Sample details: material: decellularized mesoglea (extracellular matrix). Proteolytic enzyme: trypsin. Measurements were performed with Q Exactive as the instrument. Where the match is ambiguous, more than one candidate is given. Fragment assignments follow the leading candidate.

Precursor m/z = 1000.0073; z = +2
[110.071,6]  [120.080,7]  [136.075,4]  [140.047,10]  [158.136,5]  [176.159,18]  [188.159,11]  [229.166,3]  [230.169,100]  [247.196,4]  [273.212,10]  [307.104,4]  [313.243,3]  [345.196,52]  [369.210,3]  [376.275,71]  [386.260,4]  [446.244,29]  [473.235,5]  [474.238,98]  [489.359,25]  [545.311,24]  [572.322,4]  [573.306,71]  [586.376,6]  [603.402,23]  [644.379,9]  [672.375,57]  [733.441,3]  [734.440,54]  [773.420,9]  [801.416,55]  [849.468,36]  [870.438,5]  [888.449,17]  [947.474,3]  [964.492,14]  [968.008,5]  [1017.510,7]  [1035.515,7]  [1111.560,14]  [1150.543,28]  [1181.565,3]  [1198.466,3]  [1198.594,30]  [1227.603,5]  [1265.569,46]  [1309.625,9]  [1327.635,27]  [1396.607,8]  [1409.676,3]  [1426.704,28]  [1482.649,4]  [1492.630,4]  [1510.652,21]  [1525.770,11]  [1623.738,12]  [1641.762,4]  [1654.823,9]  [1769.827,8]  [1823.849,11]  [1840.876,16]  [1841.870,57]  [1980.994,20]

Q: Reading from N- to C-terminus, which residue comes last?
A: Lysine, symbol K.

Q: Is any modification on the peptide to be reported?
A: Yes, report a TMT 6/10/11-plex tag on the N-terminus and a TMT 6/10/11-plex tag on K13.

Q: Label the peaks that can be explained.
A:
376.28,y1
489.36,y2
603.40,y3
734.44,y4
849.47,y5
964.49,y6
1111.56,y7
1198.59,y8
1327.64,y9
1426.70,y10
1525.77,y11
1654.82,y12
345.20,b1
474.24,b2
573.31,b3
672.38,b4
801.42,b5
888.45,b6
1035.52,b7
1150.54,b8
1265.57,b9
1396.61,b10
1510.65,b11
1623.74,b12
586.38,y3-NH3
947.47,y6-NH3
1181.57,y8-NH3
1309.63,y9-H2O
1409.68,y10-NH3
870.44,b6-H2O
1017.51,b7-H2O
1492.63,b11-H2O
446.24,a2
545.31,a3
644.38,a4
773.42,a5
1482.65,a11
120.08,imm F
230.17,whole tag

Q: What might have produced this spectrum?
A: (+229.16)-DEVVESFDDMNLK(+229.16)
Match confidence: 0.99

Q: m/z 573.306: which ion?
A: The identity of the m/z 573.306 peak is b3: the first 3 residues (DEV), charge 1+.